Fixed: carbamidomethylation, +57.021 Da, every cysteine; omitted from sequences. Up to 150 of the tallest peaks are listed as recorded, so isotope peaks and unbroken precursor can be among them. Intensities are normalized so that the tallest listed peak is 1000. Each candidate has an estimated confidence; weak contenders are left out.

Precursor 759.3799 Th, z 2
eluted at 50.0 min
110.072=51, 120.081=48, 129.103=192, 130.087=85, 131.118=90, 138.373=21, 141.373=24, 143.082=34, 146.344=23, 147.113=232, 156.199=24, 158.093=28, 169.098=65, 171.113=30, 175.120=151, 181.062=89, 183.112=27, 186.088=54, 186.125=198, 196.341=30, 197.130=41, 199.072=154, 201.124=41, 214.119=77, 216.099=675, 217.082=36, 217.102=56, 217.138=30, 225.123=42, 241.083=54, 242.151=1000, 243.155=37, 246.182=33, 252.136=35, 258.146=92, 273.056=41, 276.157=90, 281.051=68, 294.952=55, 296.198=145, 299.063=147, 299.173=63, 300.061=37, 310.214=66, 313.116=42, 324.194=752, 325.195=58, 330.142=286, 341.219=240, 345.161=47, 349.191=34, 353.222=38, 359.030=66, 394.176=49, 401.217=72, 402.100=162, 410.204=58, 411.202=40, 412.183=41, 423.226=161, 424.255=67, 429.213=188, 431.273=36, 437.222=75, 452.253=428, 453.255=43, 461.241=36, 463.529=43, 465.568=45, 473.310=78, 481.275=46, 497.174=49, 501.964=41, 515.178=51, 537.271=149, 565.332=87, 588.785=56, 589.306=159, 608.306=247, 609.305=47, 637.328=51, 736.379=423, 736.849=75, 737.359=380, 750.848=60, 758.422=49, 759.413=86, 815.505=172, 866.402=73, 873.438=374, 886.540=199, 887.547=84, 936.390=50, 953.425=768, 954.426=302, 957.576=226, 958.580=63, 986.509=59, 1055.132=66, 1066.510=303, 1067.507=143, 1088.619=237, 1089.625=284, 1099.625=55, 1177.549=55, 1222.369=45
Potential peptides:
#1 [-17.0265]-QVLQISEEANFEK	high
Modifications: cyclisation to pyroglutamate on the N-terminus
Chemical formula: C67H104N16O24
Calculated mass: 1516.7409 Da
Precursor mass error: +2.8 ppm
Bonds covered: 10 of 12
Source protein: Serologically defined colon cancer antigen 8 (SDCCAG8, Q86SQ7)
Location: 342-354
Annotation: 953.425 = y8; 324.194 = b3; 452.253 = b4; 737.359 = y6; 1066.510 = y9; 954.426 = y8 iso1; 608.306 = y5; 341.219 = VLQ internal; 147.113 = y1; 129.103 = y1-H2O; 423.226 = y3; 537.271 = y4; 296.198 = a3; 1067.507 = y9 iso1; 258.146 = y2-H2O; 276.157 = y2; 565.332 = b5; 130.087 = y1-NH3; 866.402 = y7; 424.255 = a4; 325.195 = b3 iso1; 588.785 = y10-H2O++; 1177.549 = y10-NH3; 936.390 = y8-NH3; 120.081 = imm F; 609.305 = y5 iso1; 453.255 = b4 iso1; 183.112 = a2

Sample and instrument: The sample was taken from Homo sapiens. Protease used: trypsin. Fragmented using HCD.